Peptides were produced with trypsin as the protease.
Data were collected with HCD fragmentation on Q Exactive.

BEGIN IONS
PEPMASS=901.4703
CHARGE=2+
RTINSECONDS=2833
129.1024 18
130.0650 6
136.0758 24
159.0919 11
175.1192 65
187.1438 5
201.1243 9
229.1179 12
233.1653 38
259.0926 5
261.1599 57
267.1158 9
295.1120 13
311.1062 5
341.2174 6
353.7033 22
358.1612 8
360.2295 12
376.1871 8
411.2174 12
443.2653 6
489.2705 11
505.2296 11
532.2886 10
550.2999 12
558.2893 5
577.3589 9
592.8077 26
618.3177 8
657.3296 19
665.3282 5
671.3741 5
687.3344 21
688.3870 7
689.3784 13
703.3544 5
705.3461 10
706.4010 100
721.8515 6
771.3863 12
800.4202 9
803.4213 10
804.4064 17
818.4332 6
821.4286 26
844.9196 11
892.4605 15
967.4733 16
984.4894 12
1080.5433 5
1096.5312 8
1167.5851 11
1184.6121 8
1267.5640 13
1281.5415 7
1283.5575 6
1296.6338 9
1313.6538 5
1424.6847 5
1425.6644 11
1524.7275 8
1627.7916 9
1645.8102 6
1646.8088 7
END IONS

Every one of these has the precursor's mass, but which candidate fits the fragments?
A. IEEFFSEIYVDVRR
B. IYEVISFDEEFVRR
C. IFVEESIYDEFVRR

C: IFVEESIYDEFVRR. Matched b and y ion counts: 3 for A, 7 for B and 20 for C.

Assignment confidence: firm
Fragment annotation:
y1	175.1192
y4	577.3589
y5	706.4010
y6	821.4286
y7	984.4894
y9	1184.6121
y9^2	592.8077
y10	1313.6538
y10^2	657.3296
y11^2	721.8515
y12^2	771.3863
y13^2	844.9196
b2	261.1599
b3	360.2295
b4	489.2705
b5	618.3177
b6	705.3461
b7	818.4332
b9	1096.5312
b13	1627.7916
y5-18	688.3870
y5-17	689.3784
y6-18	803.4213
y6-17	804.4064
y7-17	967.4733
y8-17	1080.5433
y9-17	1167.5851
y10-17	1296.6338
y11-18	1424.6847
y11-17	1425.6644
y12-17	1524.7275
b6-18	687.3344
b7-18	800.4202
a2	233.1653
parent-18^2	892.4605
internal SI	201.1243
internal VE	229.1179
internal EE	259.0926
internal VEE	358.1612
internal FVE	376.1871
internal FVEE	505.2296
internal EFVR	532.2886
Y immonium	136.0758